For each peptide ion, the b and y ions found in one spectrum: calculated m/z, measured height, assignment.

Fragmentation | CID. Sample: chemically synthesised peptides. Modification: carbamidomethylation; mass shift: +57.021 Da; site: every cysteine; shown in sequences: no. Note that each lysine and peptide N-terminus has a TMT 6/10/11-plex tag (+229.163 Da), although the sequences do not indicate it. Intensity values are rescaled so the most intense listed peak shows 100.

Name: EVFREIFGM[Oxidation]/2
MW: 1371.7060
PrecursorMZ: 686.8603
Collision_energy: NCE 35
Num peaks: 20
223.075 9 y(2)
359.213 38 b(1)
370.143 15 y(3)
381.229 21 b(4)++
445.750 47 b(5)++
458.281 26 b(2)
483.227 3 y(4)
502.292 41 b(6)++
575.827 79 b(7)++
604.337 100 b(8)++
605.350 37 b(3)
612.270 42 y(5)
761.451 13 b(4)
768.371 10 y(6)
890.493 13 b(5)
915.439 26 y(7)
1003.577 28 b(6)
1014.508 40 y(8)
1150.646 35 b(7)
1207.667 15 b(8)

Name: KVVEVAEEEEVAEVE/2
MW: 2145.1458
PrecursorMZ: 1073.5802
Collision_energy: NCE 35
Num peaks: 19
587.428 1 b(1)
607.381 4 b(7)++
671.903 6 b(8)++
686.497 1 b(2)
736.424 14 b(9)++
785.565 4 b(3)
800.945 61 b(10)++
850.480 61 b(11)++
885.998 31 b(12)++
914.608 3 b(4)
950.519 100 b(13)++
1000.054 33 b(14)++
1013.676 5 b(5)
1084.713 2 b(6)
1213.756 4 b(7)
1342.798 3 b(8)
1471.841 2 b(9)
1600.883 2 b(10)
1699.952 2 b(11)

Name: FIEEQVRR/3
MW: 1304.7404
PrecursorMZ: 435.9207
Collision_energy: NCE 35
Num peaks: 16
175.119 24 y(1)
215.648 2 y(3)++
279.677 41 y(4)++
331.220 4 y(2)
344.198 100 y(5)++
377.239 16 b(1)
408.720 1 y(6)++
465.262 7 y(7)++
490.323 34 b(2)
558.347 4 y(4)
566.322 60 b(7)++
619.365 64 b(3)
687.390 1 y(5)
748.408 24 b(4)
876.466 5 b(5)
975.535 3 b(6)

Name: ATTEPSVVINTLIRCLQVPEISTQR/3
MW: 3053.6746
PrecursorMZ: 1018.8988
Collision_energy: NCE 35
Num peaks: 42
301.207 3 b(1)
402.255 5 b(2)
491.257 2 y(4)
503.303 6 b(3)
604.341 23 y(5)
632.345 25 b(4)
729.398 1 b(5)
733.384 1 y(6)
743.893 2 y(12)++
800.435 2 y(13)++
816.430 3 b(6)
830.437 23 y(7)
856.977 2 y(14)++
863.009 5 b(14)++
907.501 1 y(15)++
915.498 12 b(7)
929.505 13 y(8)
943.024 2 b(15)++
964.523 4 y(16)++
999.566 7 b(16)++
1057.564 5 y(9)
1063.596 29 b(17)++
1070.599 2 y(18)++
1113.130 31 b(18)++
1127.651 5 b(9)
1161.656 2 b(19)++
1163.649 3 y(20)++
1170.648 5 y(10)
1212.176 100 y(21)++
1226.178 30 b(20)++
1241.694 3 b(10)
1276.697 12 y(22)++
1282.720 6 b(21)++
1326.236 4 b(22)++
1327.221 22 y(23)++
1330.678 7 y(11)
1342.742 1 b(11)
1376.759 2 b(23)++
1377.745 37 y(24)++
1440.789 17 b(24)++
1455.826 2 b(12)
1568.910 2 b(13)